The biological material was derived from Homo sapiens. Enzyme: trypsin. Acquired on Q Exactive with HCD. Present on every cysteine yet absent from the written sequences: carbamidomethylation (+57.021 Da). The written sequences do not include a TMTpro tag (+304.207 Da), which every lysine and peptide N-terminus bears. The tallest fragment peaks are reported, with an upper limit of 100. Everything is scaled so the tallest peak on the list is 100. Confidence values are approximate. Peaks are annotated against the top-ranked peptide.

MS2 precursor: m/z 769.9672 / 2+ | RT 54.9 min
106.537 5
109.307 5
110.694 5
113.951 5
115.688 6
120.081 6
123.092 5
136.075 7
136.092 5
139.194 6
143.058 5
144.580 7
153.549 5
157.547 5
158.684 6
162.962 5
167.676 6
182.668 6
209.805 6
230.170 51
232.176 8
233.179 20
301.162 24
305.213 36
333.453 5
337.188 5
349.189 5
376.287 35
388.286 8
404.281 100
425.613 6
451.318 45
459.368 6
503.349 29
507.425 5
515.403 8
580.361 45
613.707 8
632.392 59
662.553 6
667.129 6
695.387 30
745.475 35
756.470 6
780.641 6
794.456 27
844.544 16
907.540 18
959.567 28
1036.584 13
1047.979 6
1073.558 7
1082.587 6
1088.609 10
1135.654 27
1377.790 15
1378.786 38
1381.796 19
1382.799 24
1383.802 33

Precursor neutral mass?
With 1.00728 as the proton mass, (m/z − 1.00728) × 2 = 1537.920 Da.

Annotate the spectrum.
y(1) (451.318), y(2) (580.361), y(3) (695.387), y(4) (794.456), y(5) (907.540), y(6) (1036.584), y(7) (1135.654), b(1) (404.281), b(2) (503.349), b(3) (632.392), b(4) (745.475), b(5) (844.544), b(6) (959.567), b(7) (1088.609), a(1) (376.287), cleaved tag (305.213)

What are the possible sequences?
VVEIVDEK
How sure: very high, 99%